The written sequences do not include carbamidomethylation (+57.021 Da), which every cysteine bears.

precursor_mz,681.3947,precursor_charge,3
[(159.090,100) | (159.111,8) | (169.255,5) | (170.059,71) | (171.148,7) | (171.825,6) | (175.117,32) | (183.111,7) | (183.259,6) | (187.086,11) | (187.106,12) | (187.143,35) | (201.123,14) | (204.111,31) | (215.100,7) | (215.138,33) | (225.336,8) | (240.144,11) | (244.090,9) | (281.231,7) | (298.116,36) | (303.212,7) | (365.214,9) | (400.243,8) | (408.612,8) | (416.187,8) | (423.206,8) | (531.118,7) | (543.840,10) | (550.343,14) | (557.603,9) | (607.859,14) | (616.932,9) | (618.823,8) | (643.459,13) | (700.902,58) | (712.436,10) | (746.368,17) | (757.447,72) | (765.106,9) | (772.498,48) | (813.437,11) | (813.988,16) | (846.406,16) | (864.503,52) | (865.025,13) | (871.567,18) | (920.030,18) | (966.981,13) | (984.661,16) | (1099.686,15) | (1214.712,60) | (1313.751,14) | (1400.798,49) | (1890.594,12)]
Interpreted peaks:
175.12 → y1
303.21 → y2
643.46 → y5
772.50 → y6
871.57 → y7
984.66 → y8
1099.69 → y9
550.34 → y9++
1214.71 → y10
607.86 → y10++
1313.75 → y11
1400.80 → y12
700.90 → y12++
757.45 → y13++
813.99 → y14++
864.50 → y15++
416.19 → b3
920.03 → y16-NH3++
298.12 → b2-NH3
159.11 → internal SV-CO
183.11 → internal LS-H2O
187.11 → internal SV
187.14 → internal TL-CO
201.12 → internal LS
215.10 → internal VD
215.14 → internal TL
159.09 → immonium W
Plausible peptides:
1. WQTLLSVDDLVEKLVKR	99%
Elemental formula: C93H156N24O27 | Monoisotopic mass: 2041.1572 Da | Matched intensity: 69% | Bond coverage: 13 of 16 | Source protein: N-acetylglucosamine-6-sulfatase (GNS, P15586) | Measured neutral mass: 2041.162 Da | Order not fixed by the main ion series: W1-Q2, K13-V15

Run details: Sample species: Homo sapiens. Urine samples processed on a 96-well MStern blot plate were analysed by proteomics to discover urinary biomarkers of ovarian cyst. The sample: material: urine; method: MStern blot, Q Exactive, 75 min gradient, DDA. The peptides result from digestion with trypsin. Precursor fragmentation: HCD.